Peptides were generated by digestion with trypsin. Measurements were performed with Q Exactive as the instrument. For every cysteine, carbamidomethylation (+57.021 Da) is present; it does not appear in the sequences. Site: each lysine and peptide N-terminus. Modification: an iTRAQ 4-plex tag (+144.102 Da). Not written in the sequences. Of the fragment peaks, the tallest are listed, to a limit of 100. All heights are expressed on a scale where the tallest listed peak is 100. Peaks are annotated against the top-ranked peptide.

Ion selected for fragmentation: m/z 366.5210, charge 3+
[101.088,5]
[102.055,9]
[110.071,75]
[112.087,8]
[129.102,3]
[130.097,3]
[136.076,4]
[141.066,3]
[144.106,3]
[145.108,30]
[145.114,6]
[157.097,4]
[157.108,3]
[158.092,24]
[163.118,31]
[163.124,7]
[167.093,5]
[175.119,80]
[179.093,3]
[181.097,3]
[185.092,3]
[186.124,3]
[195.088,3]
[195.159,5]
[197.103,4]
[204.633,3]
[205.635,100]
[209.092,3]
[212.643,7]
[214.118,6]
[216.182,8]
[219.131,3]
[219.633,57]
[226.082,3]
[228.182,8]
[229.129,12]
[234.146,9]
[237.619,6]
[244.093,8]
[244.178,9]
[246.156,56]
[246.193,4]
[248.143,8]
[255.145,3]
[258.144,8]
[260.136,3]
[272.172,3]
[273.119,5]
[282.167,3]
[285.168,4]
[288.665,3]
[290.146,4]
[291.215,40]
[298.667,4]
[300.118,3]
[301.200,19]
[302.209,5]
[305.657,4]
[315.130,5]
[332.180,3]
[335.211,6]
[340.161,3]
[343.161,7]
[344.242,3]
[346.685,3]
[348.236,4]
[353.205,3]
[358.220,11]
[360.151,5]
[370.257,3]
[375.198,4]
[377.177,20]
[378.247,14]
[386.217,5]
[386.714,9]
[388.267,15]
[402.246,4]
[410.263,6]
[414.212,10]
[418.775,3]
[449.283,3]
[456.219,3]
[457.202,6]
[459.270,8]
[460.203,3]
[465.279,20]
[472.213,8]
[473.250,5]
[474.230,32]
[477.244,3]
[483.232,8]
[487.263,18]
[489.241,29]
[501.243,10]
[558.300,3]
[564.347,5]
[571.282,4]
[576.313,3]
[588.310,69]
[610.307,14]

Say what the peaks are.
ion	m/z
imm. E	102.055
imm. H	110.071
imm. R-17	112.087
intact tag	145.108
y1-18	157.108
y1-17	158.092
y1	175.119
a1	216.182
b3^2	219.633
y4^2	237.619
b1	244.178
b4^2	248.143
y2-17	273.119
y2	290.146
internal PSD	300.118
b2	301.200
y3-17	360.151
y3	377.177
a3	410.263
y4-18	456.219
y4-17	457.202
y4	474.230

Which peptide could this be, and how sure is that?
VGHGEPSDR
Estimated probability: 99%